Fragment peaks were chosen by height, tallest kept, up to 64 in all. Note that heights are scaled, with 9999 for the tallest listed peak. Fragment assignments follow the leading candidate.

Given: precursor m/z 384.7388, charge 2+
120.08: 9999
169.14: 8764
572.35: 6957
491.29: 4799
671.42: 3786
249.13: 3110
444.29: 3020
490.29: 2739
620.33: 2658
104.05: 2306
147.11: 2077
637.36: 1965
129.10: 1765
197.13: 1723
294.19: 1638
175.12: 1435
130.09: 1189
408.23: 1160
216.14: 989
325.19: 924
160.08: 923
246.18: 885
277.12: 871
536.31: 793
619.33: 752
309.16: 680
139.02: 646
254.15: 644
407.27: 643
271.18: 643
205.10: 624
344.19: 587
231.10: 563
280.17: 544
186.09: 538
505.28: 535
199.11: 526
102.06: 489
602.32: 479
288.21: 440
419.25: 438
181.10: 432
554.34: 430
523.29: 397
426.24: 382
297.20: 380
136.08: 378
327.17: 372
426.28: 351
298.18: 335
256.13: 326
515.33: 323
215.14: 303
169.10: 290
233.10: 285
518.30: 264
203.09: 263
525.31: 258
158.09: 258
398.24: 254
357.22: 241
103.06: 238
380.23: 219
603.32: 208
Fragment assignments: 147.11 y1, 246.18 y2, 444.29 y4, 515.33 y5, 572.35 y6, 671.42 y7, 197.13 b2, 254.15 b3, 325.19 b4, 523.29 b6, 129.10 y1-H2O, 130.09 y1-NH3, 554.34 y6-H2O, 505.28 b6-H2O, 169.14 a2, 297.20 a4, 280.17 internal-PTV-H2O, 298.18 internal-PTV, 327.17 internal-GAPT
Proposed peptide: PVGAPTVK
ID confidence: near certain, 99%
PTMs: none
Calculated monoisotopic mass: 767.4541 Da
Mass error: +11.6 ppm
Share of listed intensity explained: 42%
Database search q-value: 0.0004
Observed mass: 767.463 Da
Residues the ladder does not order: P5-T6

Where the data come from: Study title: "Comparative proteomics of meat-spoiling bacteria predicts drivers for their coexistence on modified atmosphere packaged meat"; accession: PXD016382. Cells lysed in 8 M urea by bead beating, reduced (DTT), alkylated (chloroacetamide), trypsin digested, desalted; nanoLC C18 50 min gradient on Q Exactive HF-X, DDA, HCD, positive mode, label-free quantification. Conditions of this sample: material: bacterial cells; medium: meat simulation medium; time: exponential growth phase. Protease used: trypsin. These are HCD spectra acquired on Q Exactive HF-X.